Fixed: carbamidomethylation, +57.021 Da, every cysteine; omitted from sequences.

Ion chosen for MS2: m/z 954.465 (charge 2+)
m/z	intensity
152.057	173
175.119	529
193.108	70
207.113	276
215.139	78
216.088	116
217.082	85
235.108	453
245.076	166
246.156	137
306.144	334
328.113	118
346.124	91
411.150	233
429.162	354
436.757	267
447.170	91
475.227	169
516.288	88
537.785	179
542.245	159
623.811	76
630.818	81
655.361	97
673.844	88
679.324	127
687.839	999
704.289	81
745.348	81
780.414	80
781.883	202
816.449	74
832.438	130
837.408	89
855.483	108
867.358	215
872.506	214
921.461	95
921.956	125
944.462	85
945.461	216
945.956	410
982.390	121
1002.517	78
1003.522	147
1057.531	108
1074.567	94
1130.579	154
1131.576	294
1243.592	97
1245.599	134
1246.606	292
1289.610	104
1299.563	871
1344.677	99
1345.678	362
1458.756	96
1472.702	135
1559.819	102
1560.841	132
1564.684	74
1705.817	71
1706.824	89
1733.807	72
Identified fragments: y(1) at 175.12, a(2) at 207.11, internal-ES at 217.08, b(2) at 235.11, b(3) at 306.14, y(4) at 516.29, y(9)^2 at 537.79, y(11)^2 at 630.82, y(5)-17 at 655.36, y(12)-17^2 at 679.32, y(12)^2 at 687.84, y(13)^2 at 745.35, y(15)^2 at 837.41, y(7)-17 at 855.48, y(7) at 872.51, precursor-18^2 at 945.46, precursor-17^2 at 945.96, y(9)-17 at 1057.53, y(9) at 1074.57, y(11)-17 at 1243.59, a(16) at 1705.82, a(16)+i at 1706.82, b(16) at 1733.81
Peptide call: AYALDNGESDSIRNNLR (confidence 99%)
Modified residues: none
Chemical formula: C78H126N26O30
Share of listed intensity explained: 42%
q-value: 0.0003
Organism: Ruegeria pomeroyi
Precursor neutral mass: 1906.915 Da

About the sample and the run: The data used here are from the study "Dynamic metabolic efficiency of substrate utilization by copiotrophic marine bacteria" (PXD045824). Organisms in this study: Alteromonas macleodii and Ruegeria pomeroyi DSS-3. Sample details: strain: DSS-3; material: cells; medium: glucose + acetate. Proteolytic enzyme: trypsin. What were the spectra measured on? Orbitrap Fusion.